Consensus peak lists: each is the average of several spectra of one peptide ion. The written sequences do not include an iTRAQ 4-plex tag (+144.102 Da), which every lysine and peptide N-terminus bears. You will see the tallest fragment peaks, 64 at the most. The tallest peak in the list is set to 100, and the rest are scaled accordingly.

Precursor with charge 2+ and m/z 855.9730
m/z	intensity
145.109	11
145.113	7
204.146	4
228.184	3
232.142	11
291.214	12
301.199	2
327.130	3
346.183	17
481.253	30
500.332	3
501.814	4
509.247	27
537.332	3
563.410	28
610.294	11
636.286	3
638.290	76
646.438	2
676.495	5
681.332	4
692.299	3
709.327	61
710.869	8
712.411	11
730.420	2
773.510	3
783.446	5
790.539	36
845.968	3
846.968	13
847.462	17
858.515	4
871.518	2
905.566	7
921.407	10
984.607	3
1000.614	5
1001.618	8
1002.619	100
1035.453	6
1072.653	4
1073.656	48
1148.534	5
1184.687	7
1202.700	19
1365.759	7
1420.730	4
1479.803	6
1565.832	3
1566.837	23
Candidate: SNYEAPDNIKK (0.99)
PTMs: only the fixed ones
Chemical formula: C67[13C]9H123N18[15N]3O23
Calculated mass: 1709.9314 Da
Backbone bonds with an ion: 10 of 10
Stretches of unproven order: none
Explained peaks: tag ion (145.109); a1 (204.146); b1 (232.142); y1 (291.214); internal-PDN (327.130); b2 (346.183); a3 (481.253); internal-NIK (500.332); y6^2+ (501.814); b3 (509.247); y7^2+ (537.332); y2 (563.410); a4 (610.294); b4 (638.290); y3 (676.495); a5 (681.332); b5-NH3 (692.299); b5 (709.327); b10^2+ (710.869); internal-PDNIK (712.411); y4-NH3 (773.510); y4 (790.539); precursor-H2O^2+ (846.968); precursor-NH3^2+ (847.462); y5 (905.566); b7 (921.407); y6-H2O (984.607); y6 (1002.619); b8 (1035.453); y7 (1073.656); b9 (1148.534); y8-H2O (1184.687); y8 (1202.700); y9 (1365.759); b10 (1420.730); y10 (1479.803)

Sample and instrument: Source organism: Plasmodium falciparum. The peptide ions were fragmented by HCD.